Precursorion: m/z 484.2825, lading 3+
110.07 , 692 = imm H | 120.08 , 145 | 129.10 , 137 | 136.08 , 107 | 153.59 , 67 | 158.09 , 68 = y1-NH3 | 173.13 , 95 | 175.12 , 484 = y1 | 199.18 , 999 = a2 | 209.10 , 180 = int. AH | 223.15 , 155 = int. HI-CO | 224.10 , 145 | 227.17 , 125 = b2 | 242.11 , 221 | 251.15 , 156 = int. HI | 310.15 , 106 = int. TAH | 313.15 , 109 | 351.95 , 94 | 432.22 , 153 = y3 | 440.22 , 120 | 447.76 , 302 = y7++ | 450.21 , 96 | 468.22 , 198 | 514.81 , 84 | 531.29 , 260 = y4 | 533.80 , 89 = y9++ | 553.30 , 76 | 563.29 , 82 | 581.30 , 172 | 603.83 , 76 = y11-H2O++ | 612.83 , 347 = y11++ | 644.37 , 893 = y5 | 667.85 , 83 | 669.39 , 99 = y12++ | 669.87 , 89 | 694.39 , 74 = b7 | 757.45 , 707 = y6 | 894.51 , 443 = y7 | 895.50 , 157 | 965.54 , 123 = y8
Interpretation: ILGTTAHIIVQER, almost certain
Molecular formula: C64H111N19O19
Calculated mass: 1449.8304 Da
Share of listed intensity explained: 74%
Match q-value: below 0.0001
Source protein: Lipoprotein-releasing system, transmembrane protein LolC (lolC, A0A0K2GDK8)
Position in protein: 59-71
Neutral mass: 1449.826 Da
Stretches of unproven order: G3-T4, Q11-E12

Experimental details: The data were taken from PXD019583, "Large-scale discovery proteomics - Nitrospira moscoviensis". The sample is from Nitrospira moscoviensis. Experimental condition: run type: fraction series; strain: M-1; genome: NZ_CP011801.1; material: cells; medium: NOB mineral salts medium with nitrite; setting: membrane bioreactor, steady state; extract: soluble protein fraction, high pH reversed-phase fractionated; fraction: high pH fraction 6. The protein sample was treated with trypsin for digestion. The mass spectrometer was Q Exactive.